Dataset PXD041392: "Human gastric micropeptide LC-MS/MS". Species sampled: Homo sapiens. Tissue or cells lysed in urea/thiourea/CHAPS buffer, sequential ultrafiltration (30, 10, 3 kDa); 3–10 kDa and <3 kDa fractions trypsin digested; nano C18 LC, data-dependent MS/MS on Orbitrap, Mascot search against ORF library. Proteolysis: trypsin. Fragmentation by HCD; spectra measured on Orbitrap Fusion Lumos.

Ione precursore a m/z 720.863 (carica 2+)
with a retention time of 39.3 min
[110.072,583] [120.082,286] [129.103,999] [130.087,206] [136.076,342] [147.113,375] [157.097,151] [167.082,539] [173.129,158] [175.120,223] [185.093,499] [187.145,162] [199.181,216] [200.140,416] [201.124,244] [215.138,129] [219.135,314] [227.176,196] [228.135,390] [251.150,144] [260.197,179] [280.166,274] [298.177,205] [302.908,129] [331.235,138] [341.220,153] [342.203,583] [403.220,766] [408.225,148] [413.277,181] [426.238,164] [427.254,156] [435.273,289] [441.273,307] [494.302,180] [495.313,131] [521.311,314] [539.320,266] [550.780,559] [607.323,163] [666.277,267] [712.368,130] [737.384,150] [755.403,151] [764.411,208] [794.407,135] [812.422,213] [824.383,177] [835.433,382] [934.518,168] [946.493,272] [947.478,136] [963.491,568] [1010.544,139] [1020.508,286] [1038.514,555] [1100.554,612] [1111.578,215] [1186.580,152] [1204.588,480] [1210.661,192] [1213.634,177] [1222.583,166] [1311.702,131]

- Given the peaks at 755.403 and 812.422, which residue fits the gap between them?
  The step is 57.019; glycine (G) has residue mass 57.021 and matches it.

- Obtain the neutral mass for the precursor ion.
  In daltons, 1439.711, from (m/z − 1.00728) × 2.

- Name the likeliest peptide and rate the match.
  LTGPGLSEGPEPSIS (very strong)

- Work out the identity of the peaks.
  - 187.145: a2
- 201.124: y2-H2O
- 215.138: b2
- 219.135: y2
- 280.166: internal PSI-H2O
- 298.177: internal PSI
- 403.220: y4
- 408.225: b5-H2O
- 426.238: b5
- 521.311: b6-H2O
- 539.320: b6
- 737.384: b8-H2O
- 755.403: b8
- 794.407: b9-H2O
- 812.422: b9
- 1020.508: b11-H2O
- 1038.514: b11
- 1204.588: b13-H2O
- 1222.583: b13

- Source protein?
  Marginal zone B- and B1-cell-specific protein (MZB1, Q8WU39), residues 113 to 127.

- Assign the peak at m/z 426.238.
  Peak m/z 426.238 -> b5: the first 5 residues (LTGPG), charge 1+.

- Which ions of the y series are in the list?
  y2 and y4.

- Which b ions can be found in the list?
  b2, b5, b6, b8, b9, b11 and b13.